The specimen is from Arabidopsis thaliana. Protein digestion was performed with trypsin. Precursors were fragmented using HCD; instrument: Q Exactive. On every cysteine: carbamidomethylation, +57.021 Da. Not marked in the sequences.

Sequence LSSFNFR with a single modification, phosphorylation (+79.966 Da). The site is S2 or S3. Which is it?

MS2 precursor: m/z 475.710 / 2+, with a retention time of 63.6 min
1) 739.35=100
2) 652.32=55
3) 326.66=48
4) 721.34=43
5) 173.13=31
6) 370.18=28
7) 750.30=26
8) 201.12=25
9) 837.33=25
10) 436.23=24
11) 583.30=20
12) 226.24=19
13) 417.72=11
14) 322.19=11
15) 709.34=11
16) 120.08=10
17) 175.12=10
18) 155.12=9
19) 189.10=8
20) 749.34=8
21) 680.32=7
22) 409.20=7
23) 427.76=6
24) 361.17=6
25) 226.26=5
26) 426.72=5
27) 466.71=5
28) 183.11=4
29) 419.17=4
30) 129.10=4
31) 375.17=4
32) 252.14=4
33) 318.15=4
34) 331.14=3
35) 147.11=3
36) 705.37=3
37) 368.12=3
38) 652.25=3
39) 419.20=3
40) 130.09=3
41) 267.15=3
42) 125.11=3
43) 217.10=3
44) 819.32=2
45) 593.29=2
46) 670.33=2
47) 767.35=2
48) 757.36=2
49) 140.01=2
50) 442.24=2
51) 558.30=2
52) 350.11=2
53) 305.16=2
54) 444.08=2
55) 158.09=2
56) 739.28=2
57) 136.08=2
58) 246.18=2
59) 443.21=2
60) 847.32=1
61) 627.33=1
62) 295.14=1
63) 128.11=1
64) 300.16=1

The peptide is LSS[+79.9663]FNFR; the site is S3. The site that agrees with b2 at 201.12 and y5 at 750.30 is S3 and not S2.

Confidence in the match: confident
Peak assignments:
175.12  y1
322.19  y2
436.23  y3
583.30  y4
750.30  y5
837.33  y6
419.17  y6++
201.12  b2
368.12  b3
158.09  y1-NH3
305.16  y2-NH3
419.20  y3-NH3
652.32  y5-H3PO4
326.66  y5-H3PO4++
739.35  y6-H3PO4
819.32  y6-H2O
370.18  y6-H3PO4++
183.11  b2-H2O
350.11  b3-H2O
173.13  a2
426.72  precursor-H3PO4++
466.71  precursor-H2O++
120.08  imm(F)